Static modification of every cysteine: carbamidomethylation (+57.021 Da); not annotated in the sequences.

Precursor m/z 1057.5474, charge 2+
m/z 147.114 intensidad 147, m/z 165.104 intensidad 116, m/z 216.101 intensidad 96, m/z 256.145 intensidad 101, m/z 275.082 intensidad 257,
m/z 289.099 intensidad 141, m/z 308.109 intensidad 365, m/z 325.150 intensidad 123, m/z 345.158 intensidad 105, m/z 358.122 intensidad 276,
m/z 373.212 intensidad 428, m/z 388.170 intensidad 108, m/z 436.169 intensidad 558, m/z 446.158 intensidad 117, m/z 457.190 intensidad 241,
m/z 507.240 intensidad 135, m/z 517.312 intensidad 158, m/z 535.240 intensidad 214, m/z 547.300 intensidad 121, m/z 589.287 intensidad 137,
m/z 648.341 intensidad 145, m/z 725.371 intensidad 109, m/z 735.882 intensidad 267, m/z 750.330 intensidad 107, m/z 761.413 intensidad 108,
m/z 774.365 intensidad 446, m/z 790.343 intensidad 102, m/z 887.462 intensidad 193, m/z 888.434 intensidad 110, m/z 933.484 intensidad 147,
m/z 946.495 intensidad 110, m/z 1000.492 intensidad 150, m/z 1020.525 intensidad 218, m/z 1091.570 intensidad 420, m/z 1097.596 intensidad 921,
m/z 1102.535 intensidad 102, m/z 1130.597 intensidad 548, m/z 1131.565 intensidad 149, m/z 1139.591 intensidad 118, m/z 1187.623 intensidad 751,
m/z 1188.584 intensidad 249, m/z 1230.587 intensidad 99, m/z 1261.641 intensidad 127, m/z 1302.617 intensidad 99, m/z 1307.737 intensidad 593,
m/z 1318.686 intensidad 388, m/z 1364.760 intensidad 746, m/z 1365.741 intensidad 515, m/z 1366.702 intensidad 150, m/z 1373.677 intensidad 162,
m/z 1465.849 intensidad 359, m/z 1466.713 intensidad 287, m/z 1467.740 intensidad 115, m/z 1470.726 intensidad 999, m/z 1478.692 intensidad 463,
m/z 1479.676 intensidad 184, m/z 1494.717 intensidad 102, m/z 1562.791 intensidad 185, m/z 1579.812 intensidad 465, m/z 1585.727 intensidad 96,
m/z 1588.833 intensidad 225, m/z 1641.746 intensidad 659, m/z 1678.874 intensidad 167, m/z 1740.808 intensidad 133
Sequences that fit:
- FCQVNTGPLPLLGQSEPEK (prob. 99%)
Mods: only the fixed ones | Monoisotopic mass: 2113.0514 Da | Mass error: +13.6 ppm | Bonds covered: 11 of 18 | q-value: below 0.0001 | From protein: D-glutamate cyclase, mitochondrial (DGLUCY, Q7Z3D6) | Residues: 55-73 | Protein's organism: Homo sapiens | Neutral mass: 2113.080 Da | Residues whose order the peaks leave open: F1-C2, N5-T6, P8-L9, P10-L11, G13-Q14, S15-E16, P17-E18
Marked peaks:
m/z 147.114 intensidad 147 y1+, m/z 165.104 intensidad 116 unknown, m/z 216.101 intensidad 96 unknown, m/z 256.145 intensidad 101 unknown, m/z 275.082 intensidad 257 unknown,
m/z 289.099 intensidad 141 unknown, m/z 308.109 intensidad 365 b2+, m/z 325.150 intensidad 123 unknown, m/z 345.158 intensidad 105 unknown, m/z 358.122 intensidad 276 unknown,
m/z 373.212 intensidad 428 y3+, m/z 388.170 intensidad 108 CQV internal, m/z 436.169 intensidad 558 b3+, m/z 446.158 intensidad 117 unknown, m/z 457.190 intensidad 241 unknown,
m/z 507.240 intensidad 135 a4+, m/z 517.312 intensidad 158 unknown, m/z 535.240 intensidad 214 b4+, m/z 547.300 intensidad 121 unknown, m/z 589.287 intensidad 137 y5+,
m/z 648.341 intensidad 145 unknown, m/z 725.371 intensidad 109 unknown, m/z 735.882 intensidad 267 unknown, m/z 750.330 intensidad 107 b6+, m/z 761.413 intensidad 108 unknown,
m/z 774.365 intensidad 446 y7+, m/z 790.343 intensidad 102 unknown, m/z 887.462 intensidad 193 y8+, m/z 888.434 intensidad 110 unknown, m/z 933.484 intensidad 147 unknown,
m/z 946.495 intensidad 110 unknown, m/z 1000.492 intensidad 150 unknown, m/z 1020.525 intensidad 218 unknown, m/z 1091.570 intensidad 420 unknown, m/z 1097.596 intensidad 921 y10+,
m/z 1102.535 intensidad 102 unknown, m/z 1130.597 intensidad 548 unknown, m/z 1131.565 intensidad 149 unknown, m/z 1139.591 intensidad 118 unknown, m/z 1187.623 intensidad 751 unknown,
m/z 1188.584 intensidad 249 unknown, m/z 1230.587 intensidad 99 unknown, m/z 1261.641 intensidad 127 unknown, m/z 1302.617 intensidad 99 unknown, m/z 1307.737 intensidad 593 y12+,
m/z 1318.686 intensidad 388 unknown, m/z 1364.760 intensidad 746 y13+, m/z 1365.741 intensidad 515 unknown, m/z 1366.702 intensidad 150 unknown, m/z 1373.677 intensidad 162 unknown,
m/z 1465.849 intensidad 359 unknown, m/z 1466.713 intensidad 287 unknown, m/z 1467.740 intensidad 115 unknown, m/z 1470.726 intensidad 999 unknown, m/z 1478.692 intensidad 463 unknown,
m/z 1479.676 intensidad 184 unknown, m/z 1494.717 intensidad 102 unknown, m/z 1562.791 intensidad 185 y15-NH3+, m/z 1579.812 intensidad 465 unknown, m/z 1585.727 intensidad 96 unknown,
m/z 1588.833 intensidad 225 unknown, m/z 1641.746 intensidad 659 unknown, m/z 1678.874 intensidad 167 unknown, m/z 1740.808 intensidad 133 unknown

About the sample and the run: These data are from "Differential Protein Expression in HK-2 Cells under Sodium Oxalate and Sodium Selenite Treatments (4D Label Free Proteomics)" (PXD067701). Organism(s): Homo sapiens. Cleaved with trypsin. Mass spectrometer Q Exactive, fragmentation HCD.